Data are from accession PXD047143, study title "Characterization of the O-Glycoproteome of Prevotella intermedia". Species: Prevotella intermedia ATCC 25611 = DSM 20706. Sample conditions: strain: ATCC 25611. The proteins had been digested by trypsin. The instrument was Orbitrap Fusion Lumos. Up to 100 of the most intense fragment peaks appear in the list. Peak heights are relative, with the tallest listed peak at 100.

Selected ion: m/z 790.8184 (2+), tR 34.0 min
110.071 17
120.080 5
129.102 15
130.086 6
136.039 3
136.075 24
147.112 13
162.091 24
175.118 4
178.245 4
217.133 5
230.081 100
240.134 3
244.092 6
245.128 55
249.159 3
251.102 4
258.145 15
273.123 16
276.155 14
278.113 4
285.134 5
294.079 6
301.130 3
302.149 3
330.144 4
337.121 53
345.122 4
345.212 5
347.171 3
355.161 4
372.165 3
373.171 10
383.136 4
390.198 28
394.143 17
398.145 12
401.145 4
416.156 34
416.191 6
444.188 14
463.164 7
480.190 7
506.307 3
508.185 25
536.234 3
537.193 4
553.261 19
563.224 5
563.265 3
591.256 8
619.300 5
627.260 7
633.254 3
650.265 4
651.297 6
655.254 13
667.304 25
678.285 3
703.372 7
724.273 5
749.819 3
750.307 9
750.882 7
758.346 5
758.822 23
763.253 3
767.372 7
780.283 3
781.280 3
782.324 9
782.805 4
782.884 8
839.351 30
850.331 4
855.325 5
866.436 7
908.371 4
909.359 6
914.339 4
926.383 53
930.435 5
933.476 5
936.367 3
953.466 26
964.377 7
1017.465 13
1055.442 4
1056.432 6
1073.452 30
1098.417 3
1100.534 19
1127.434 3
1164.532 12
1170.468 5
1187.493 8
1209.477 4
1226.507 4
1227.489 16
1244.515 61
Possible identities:
1. (+26.02)-YM(+15.99)GNFSGDNYNEK, 90%
Calculated monoisotopic mass: 1579.6249 Da; Cleavages seen: 11 of 12; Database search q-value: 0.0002; Precursor neutral mass: 1579.622 Da
Peaks accounted for:
147.112,y1+
276.155,y2+
390.198,y3+
553.261,y4+
667.304,y5+
782.324,y6+
839.351,y7+
926.383,y8+
1073.452,y9+
1187.493,y10+
1244.515,y11+
337.121,b2+
394.143,b3+
508.185,b4+
655.254,b5+
914.339,b8+
129.102,y1-H2O+
130.086,y1-NH3+
258.145,y2-H2O+
373.171,y3-NH3+
536.234,y4-NH3+
908.371,y8-H2O+
909.359,y8-NH3+
1055.442,y9-H2O+
1056.432,y9-NH3+
1170.468,y10-NH3+
1226.507,y11-H2O+
1227.489,y11-NH3+
273.123,b2-CH4SO+
330.144,b3-CH4SO+
444.188,b4-CH4SO+
591.256,b5-CH4SO+
678.285,b6-CH4SO+
724.273,b6-H2O+
850.331,b8-CH4SO+
964.377,b9-CH4SO+
162.091,a1+
480.190,a4+
627.260,a5+
758.822,precursor-CH4SO++
244.092,internal-NE
278.113,internal-NY
120.080,imm F
136.075,imm Y